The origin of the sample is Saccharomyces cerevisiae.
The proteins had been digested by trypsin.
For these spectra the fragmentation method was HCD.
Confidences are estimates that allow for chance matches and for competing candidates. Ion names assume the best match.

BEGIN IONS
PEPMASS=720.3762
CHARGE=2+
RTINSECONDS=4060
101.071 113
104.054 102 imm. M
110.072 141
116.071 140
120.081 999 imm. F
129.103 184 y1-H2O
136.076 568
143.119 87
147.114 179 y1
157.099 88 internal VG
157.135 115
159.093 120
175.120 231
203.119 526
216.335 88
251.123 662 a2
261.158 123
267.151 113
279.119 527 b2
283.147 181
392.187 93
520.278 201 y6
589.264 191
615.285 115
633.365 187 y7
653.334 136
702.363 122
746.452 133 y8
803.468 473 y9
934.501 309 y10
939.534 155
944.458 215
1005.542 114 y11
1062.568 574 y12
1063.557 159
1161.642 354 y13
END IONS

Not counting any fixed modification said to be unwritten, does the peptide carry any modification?
No reportable modification.

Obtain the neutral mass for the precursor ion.
1438.738 Da, calculated as (m/z − 1.00728) × 2.

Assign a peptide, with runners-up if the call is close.
FMVGAMGLLSSAGAK
Estimated confidence: secure

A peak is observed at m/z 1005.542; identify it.
m/z 1005.542 = y11; the last 11 residues (AMGLLSSAGAK), charge 1+.

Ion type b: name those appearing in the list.
b2.